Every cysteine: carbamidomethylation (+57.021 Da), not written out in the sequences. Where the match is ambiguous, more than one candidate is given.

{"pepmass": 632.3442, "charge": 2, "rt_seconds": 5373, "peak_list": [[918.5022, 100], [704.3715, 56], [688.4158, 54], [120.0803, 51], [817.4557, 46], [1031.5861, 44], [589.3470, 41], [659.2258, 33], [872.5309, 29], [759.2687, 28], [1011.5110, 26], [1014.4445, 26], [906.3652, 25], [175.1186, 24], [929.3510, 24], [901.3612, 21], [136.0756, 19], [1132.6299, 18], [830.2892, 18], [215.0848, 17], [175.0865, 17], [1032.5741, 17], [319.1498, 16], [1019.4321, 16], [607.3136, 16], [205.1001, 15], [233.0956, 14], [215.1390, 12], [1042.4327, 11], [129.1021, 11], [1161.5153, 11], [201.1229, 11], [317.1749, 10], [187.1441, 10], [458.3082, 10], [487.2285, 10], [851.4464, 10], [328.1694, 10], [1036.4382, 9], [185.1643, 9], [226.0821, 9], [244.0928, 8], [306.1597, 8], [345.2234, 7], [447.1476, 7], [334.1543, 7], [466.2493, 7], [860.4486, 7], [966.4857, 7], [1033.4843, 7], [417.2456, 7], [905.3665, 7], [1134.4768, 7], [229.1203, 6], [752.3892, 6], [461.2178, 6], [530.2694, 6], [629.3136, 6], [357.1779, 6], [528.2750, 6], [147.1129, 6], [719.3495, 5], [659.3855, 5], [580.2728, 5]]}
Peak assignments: 175.1186 (y(1)+ +R) | 345.2234 (y(3)+ +VA) | 458.3082 (y(4)+ +I) | 589.3470 (y(5)+ +M) | 688.4158 (y(6)+ +V) | 817.4557 (y(7)+ +E) | 918.5022 (y(8)+ +T) | 1031.5861 (y(9)+ +L) | 1132.6299 (y(10)+ +T) | 233.0956 (b(2)+ +MT) | 215.0848 (b(2)-H2O+) | 328.1694 (b(3)-H2O+) | 205.1001 (a(2)+)
Interpretation: MTLTEVMIVAR (prob. 0.99)
Mods: none; Molecular formula: C54H98N14O16S2; Share of listed intensity explained: 36%; Backbone bonds with an ion: 9 of 10; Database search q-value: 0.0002; From protein: Uncharacterized protein (g.31530, A0A1B6GWY4); Neutral mass: 1262.674 Da; Order not shown by the fragments: V9-A10

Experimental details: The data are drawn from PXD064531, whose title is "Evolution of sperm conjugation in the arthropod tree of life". The sample: organism: Cuerna striata; material: spermatostyles (pooled from several males); extract: SDS-PAGE gel slice, in-gel tryptic digest; fraction: gel slice 3. Protease used: trypsin. Spectrometer: Orbitrap Fusion Lumos.